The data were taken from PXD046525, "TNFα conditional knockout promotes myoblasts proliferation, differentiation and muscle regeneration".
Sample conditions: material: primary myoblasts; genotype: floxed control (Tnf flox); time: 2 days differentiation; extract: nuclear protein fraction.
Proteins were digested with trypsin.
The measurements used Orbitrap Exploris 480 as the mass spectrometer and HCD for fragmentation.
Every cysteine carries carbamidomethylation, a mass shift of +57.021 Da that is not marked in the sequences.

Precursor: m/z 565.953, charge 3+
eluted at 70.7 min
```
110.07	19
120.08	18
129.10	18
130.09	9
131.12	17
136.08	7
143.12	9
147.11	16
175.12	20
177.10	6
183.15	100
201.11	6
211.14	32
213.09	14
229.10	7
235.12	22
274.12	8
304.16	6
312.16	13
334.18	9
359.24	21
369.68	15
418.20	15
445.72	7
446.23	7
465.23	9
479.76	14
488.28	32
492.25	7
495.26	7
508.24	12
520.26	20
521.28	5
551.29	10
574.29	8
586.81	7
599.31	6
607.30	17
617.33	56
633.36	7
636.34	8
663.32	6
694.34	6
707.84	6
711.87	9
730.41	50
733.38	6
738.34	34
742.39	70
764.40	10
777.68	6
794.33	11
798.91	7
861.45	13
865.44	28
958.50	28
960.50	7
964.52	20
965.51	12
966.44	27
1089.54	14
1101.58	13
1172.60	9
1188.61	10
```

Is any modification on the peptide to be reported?
None.

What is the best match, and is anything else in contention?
{"LCPHVMPMLEEALR": "secure, 99%"}

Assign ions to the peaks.
617.33  y5
730.41  y6
738.34  b6
488.28  y4
958.50  y8
966.44  b8
235.12  int. PH
359.24  y3
175.12  y1
110.07  immonium H
607.30  b5
369.68  b6²⁺
418.20  b7²⁺
1089.54  y9
479.76  y8²⁺
861.45  y7
508.24  b4
1188.61  y10
334.18  int. PHV
465.23  int. PHVM
711.87  y12²⁺
274.12  b2
229.10  int. MP
201.11  int. MP-CO
304.16  b5²⁺
599.31  y5-H2O

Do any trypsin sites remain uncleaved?
Count: 0.

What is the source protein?
Importin-4 (Ipo4, Q8VI75), residues 349 to 362.

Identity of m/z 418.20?
m/z 418.20 is due to b7²⁺, that is, the first 7 residues (LCPHVMP), charge 2+.